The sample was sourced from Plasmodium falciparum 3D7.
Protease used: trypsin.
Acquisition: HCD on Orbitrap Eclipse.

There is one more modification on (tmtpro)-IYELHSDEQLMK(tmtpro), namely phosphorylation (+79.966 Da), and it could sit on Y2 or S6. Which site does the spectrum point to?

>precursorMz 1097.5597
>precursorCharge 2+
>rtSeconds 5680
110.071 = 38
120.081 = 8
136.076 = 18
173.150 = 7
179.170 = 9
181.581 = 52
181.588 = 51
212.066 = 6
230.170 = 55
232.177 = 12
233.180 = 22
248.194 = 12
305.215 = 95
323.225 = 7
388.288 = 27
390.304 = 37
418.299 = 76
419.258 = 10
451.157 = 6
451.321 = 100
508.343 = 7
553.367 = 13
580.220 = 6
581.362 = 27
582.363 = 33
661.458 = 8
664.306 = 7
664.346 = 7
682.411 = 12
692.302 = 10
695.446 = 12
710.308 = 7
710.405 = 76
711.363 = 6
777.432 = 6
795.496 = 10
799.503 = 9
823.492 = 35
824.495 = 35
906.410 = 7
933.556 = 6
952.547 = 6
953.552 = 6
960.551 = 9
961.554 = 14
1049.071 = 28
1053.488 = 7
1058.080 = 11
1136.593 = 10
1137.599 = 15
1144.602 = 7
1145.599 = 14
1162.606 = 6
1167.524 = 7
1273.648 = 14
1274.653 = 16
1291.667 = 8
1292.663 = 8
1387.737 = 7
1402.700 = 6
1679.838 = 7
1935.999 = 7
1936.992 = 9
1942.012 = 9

S6 accounts for b2 at 581.362, b3 at 710.405 and b5 at 960.551, which Y2 cannot do. (tmtpro)-IYELHS(ph)DEQLMK(tmtpro), with S6 as the site.

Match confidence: 90%
Other contenders: (tmtpro)-IYELHS(ph)DQELMK(tmtpro) 10%
Peaks accounted for for the leading candidate:
451.32: y1
582.36: y2
695.45: y3
952.55: y5
418.30: b1
581.36: b2
710.41: b3
823.49: b4
960.55: b5
1136.59: y7-H3PO4
1144.60: b7-H3PO4
1273.65: b8-H3PO4
390.30: a1
553.37: a2
682.41: a3
795.50: a4
110.07: H immonium
136.08: Y immonium
305.22: tag ion
824.50: b4 13C
953.55: y5 13C
1274.65: b8-H3PO4 13C